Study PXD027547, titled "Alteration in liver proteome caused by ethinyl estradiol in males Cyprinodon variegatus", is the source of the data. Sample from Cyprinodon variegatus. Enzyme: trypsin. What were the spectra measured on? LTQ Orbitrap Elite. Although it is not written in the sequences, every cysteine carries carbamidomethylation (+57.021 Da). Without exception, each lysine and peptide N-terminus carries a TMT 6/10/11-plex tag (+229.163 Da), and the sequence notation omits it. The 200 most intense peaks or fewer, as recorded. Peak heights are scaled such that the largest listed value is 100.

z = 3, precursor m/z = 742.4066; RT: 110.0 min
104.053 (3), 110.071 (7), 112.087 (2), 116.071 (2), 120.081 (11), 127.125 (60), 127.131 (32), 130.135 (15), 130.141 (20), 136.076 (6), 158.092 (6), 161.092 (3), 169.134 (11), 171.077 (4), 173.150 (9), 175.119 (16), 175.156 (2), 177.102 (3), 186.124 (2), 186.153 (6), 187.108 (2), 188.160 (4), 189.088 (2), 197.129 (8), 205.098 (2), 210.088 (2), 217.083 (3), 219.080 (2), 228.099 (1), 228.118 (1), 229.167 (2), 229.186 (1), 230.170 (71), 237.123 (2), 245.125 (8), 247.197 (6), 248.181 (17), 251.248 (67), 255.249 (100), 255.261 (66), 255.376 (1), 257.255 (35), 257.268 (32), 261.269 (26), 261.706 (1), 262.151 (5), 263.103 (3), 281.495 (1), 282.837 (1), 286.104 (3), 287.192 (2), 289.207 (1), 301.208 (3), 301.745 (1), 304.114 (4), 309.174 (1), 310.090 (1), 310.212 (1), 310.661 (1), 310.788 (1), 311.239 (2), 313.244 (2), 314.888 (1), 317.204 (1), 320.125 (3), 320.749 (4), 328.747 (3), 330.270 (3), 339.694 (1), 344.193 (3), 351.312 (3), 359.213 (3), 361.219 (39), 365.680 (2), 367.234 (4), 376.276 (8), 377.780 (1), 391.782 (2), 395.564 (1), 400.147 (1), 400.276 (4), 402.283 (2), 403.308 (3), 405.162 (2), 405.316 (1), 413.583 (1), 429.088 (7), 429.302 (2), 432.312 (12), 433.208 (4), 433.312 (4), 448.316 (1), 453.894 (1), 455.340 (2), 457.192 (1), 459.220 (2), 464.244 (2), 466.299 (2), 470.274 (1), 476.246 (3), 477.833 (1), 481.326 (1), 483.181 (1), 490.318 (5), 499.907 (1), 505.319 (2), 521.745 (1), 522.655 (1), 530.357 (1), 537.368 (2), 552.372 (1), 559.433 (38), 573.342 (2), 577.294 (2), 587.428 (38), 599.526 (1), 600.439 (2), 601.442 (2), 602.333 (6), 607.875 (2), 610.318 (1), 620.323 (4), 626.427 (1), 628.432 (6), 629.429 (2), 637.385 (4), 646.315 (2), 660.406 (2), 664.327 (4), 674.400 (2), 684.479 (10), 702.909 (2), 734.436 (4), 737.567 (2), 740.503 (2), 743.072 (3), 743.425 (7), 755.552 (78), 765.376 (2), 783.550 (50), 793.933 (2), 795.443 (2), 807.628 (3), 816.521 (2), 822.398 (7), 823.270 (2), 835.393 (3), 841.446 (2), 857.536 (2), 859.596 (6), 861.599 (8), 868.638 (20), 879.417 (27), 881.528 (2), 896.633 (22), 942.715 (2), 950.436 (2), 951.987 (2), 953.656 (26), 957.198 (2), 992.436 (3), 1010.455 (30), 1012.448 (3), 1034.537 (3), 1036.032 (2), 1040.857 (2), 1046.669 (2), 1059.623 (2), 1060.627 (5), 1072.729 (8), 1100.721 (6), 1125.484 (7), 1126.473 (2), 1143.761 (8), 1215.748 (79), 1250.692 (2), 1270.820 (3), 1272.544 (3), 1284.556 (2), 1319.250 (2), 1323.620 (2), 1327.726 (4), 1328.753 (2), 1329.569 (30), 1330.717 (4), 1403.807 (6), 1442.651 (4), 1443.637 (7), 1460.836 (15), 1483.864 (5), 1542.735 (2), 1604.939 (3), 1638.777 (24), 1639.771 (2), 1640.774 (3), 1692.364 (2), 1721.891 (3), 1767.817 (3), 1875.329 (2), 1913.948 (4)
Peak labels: 175.119 = y1+ +R; 262.151 = y2+ +S; 361.219 = y3+ +V; 476.246 = y4+ +D; 577.294 = y5+ +T; 664.327 = y6+ +S; 765.376 = y7+ +T; 822.398 = y8+ +G; 879.417 = y9+ +G; 1010.455 = y10+ +M; 1125.484 = y11+ +D; 1272.544 = y12+ +F; 1329.569 = y13+ +G; 1442.651 = y14+ +I; 1638.777 = y16+ +PV; 587.428 = b1+ +K; 684.479 = b2+ +P; 783.550 = b3+ +V; 896.633 = b4+ +I; 953.656 = b5+ +G; 1100.721 = b6+ +F; 1215.748 = b7+ +D; 1403.807 = b9+ +MG; 1460.836 = b10+ +G; 158.092 = y1-NH3+; 245.125 = y2-NH3+; 344.193 = y3-NH3+; 459.220 = y4-NH3+; 646.315 = y6-H2O+; 559.433 = a1+; 755.552 = a3+; 868.638 = a4+; 1072.729 = a6+; 161.092 = TS-CO internal; 169.134 = PV-CO internal; 171.077 = TS-H2O internal; 177.102 = GF-CO internal; 187.108 = VS internal; 189.088 = TS internal; 197.129 = PV internal; 205.098 = GF internal; 217.083 = TD internal; 263.103 = FD internal; 286.104 = STD-H2O internal; 304.114 = STD internal; 310.212 = PVI internal; 320.125 = GFD internal; 367.234 = PVIG internal; 405.162 = TSTD internal; 433.208 = IGFD internal; 104.053 = immonium M; 112.087 = immonium R-NH3; 120.081 = immonium F; 230.170 = intact tag; 127.125 = tag reporter; 127.131 = tag reporter; 130.135 = tag reporter; 130.141 = tag reporter; 1639.771 = y16+ iso1; 1640.774 = y16+ iso2
Candidate: KPVIGFDMGGTSTDVSR (high, 99%)
Calculated mass: 2224.1927 Da
Mass error: +2.3 ppm
Matched intensity: 56%
Backbone bonds with an ion: 16 of 16
Protein match: 5-oxoprolinase, ATP-hydrolysing (A0A3Q2DXQ3)
Organism: Cyprinodon variegatus
Observed mass: 2224.198 Da
Stretches of unproven order: none